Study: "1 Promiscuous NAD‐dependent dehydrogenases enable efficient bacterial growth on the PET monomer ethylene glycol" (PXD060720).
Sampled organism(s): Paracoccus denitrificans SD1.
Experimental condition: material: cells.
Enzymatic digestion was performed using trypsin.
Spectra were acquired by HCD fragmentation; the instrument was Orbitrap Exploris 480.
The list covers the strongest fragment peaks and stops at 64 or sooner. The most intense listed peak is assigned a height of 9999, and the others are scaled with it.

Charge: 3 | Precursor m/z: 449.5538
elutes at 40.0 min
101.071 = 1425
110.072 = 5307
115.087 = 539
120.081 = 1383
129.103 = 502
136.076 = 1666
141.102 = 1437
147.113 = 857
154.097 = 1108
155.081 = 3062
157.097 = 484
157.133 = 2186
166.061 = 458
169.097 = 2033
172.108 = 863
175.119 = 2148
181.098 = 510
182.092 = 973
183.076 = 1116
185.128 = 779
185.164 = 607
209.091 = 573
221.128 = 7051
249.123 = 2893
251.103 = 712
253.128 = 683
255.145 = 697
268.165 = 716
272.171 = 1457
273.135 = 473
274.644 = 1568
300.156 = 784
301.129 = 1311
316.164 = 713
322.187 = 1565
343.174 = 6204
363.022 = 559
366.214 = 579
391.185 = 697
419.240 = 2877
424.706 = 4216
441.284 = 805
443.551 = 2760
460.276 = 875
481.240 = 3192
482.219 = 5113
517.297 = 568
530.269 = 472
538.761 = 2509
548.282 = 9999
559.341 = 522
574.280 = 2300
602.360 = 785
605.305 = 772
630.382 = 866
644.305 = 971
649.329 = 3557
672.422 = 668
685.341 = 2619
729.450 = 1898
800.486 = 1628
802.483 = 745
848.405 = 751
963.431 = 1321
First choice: QAALDYHEFPR
Estimated confidence: 99%
Formula: C61H87N17O18; Theoretical neutral mass: 1345.6415 Da; Precursor mass error: -1.4 ppm; Matched intensity: 64%; Cleavages seen: 9 of 10; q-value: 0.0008; Residues the ladder does not order: Q1-A2
Peak annotations: 175.119 (y1), 272.171 (y2), 419.240 (y3), 548.282 (y4), 274.644 (y4^2), 685.341 (y5), 343.174 (y5^2), 848.405 (y6), 424.706 (y6^2), 963.431 (y7), 482.219 (y7^2), 538.761 (y8^2), 574.280 (y9^2), 255.145 (y2-NH3), 530.269 (y4-H2O), 182.092 (b2-H2O), 183.076 (b2-NH3), 253.128 (b3-H2O), 366.214 (b4-H2O), 481.240 (b5-H2O), 644.305 (b6-H2O), 391.185 (b7-H2O^2), 101.071 (a1), 172.108 (a2), 443.551 (parent-H2O^3), 157.133 (AL-CO internal), 185.128 (AL internal), 273.135 (YH-CO internal), 300.156 (ALD internal), 301.129 (YH internal), 110.072 (H immonium), 120.081 (F immonium), 136.076 (Y immonium)